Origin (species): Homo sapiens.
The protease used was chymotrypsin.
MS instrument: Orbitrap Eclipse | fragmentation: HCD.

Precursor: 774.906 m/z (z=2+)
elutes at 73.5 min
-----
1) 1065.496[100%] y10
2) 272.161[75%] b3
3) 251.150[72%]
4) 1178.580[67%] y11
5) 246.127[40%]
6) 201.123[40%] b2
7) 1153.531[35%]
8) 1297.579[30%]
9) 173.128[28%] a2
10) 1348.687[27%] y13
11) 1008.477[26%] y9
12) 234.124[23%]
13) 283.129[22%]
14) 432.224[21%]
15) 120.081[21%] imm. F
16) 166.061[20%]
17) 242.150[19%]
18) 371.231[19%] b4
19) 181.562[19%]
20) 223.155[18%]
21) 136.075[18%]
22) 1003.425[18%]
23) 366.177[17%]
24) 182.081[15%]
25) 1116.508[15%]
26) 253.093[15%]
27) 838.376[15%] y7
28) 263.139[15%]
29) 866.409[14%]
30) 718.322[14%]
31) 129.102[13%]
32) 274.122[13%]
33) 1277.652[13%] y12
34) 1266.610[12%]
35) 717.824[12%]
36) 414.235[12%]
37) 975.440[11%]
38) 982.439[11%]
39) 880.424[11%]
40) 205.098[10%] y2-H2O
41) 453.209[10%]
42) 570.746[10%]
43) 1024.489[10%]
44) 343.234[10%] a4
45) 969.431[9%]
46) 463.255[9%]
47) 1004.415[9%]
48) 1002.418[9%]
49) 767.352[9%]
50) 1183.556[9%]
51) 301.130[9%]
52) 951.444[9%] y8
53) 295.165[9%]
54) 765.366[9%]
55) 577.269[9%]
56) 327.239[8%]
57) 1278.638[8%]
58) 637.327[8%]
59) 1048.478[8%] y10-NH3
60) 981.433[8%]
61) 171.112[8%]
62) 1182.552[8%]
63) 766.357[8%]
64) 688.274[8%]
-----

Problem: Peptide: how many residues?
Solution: Residue count: 15.

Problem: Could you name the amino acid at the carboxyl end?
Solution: Residue: phenylalanine (F).

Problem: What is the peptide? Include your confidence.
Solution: TVAVIGGISREDQGF
Confidence: 99%

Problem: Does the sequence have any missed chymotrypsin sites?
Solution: No missed cleavages.

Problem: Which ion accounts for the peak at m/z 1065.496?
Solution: That's y10 at m/z 1065.496, in other words the last 10 residues (GGISREDQGF), charge 1+.

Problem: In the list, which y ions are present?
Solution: y7, y8, y9, y10, y11, y12 and y13.

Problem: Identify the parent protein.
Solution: Probable ATP-dependent RNA helicase DDX23 (DDX23, Q9BUQ8), residues 499 to 513.